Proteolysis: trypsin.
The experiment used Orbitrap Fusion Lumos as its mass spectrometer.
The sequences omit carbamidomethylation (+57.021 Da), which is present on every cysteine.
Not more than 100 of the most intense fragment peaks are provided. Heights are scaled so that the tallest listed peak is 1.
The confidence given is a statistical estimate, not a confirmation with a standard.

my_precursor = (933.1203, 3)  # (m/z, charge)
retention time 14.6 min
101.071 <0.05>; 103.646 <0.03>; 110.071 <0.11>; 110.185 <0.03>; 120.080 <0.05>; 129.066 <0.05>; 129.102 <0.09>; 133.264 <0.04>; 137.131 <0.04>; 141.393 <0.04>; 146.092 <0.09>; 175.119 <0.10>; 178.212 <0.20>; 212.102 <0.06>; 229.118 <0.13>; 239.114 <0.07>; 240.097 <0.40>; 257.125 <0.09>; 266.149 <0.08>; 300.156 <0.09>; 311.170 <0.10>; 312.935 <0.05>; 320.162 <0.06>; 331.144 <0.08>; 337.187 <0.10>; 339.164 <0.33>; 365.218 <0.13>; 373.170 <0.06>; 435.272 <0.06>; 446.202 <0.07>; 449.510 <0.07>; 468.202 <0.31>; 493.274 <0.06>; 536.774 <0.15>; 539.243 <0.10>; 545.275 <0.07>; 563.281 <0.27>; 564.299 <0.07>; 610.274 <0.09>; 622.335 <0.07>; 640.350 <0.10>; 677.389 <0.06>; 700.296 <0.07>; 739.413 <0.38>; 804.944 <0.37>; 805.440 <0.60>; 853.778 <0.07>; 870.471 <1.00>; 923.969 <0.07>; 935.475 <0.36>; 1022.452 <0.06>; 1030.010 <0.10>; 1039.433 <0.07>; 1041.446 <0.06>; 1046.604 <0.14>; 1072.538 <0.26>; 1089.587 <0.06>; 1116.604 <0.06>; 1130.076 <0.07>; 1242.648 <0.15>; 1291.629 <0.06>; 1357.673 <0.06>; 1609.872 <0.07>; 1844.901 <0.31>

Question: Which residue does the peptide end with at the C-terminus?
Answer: R = arginine.

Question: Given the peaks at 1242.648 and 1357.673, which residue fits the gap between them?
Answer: The difference is 115.025, which corresponds to aspartate (D), residue mass 115.027.

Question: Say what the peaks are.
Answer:
- imm. Q, 101.07
- imm. H, 110.07
- imm. F, 120.08
- y1, 175.12
- a2, 212.10
- b2, 240.10
- int. VEA, 300.16
- a3, 311.17
- b3, 339.16
- int. AAET, 373.17
- y3, 435.27
- b4, 468.20
- y8++, 536.77
- b5, 539.24
- b6, 610.27
- y5, 677.39
- y7, 935.48
- y17++, 1030.01
- y8, 1072.54
- y19++, 1130.08
- y10, 1242.65
- y11, 1357.67
- y15, 1844.90

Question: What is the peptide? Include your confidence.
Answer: (pyro)-QQVEAAETIKEETDGLHEELEFIR
Certainty: very strong
Runners-up: none close